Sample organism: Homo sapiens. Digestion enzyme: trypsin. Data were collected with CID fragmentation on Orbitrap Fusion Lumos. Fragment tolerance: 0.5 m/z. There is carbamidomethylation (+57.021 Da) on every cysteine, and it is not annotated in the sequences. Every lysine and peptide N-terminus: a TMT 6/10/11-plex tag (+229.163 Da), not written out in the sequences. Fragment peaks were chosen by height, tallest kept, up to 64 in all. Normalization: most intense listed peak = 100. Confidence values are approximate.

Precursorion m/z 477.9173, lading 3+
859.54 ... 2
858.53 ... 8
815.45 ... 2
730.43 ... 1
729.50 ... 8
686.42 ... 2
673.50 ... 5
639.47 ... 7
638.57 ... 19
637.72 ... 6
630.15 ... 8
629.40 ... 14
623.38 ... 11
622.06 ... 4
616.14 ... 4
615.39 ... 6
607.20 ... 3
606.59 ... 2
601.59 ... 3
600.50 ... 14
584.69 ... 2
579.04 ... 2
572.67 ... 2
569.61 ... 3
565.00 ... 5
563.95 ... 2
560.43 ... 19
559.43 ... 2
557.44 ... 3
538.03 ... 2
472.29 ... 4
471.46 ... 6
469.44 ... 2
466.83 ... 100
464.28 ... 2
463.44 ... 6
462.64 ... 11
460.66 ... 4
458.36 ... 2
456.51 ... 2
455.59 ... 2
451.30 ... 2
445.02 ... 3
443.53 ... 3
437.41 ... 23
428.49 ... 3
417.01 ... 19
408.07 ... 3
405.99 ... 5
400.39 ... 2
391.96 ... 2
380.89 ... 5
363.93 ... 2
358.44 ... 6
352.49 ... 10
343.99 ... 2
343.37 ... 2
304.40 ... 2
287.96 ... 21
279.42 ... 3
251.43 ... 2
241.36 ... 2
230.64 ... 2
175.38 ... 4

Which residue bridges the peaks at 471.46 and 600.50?
Gap of 129.04 observed, consistent with residue mass 129.04 for glutamate (E).

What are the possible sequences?
QIEEENRER, 0.99

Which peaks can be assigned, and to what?
y1+ 175.38
y4++ 287.96
y5++ 352.49
b1+ 358.44
y6++ 417.01
b2+ 471.46
y8++ 538.03
y4-NH3+ 557.44
b7++ 565.00
b3+ 600.50
b3+ isotope 601.59
b8++ 629.40
b4+ 729.50
b4+ isotope 730.43
b5+ 858.53
b5+ isotope 859.54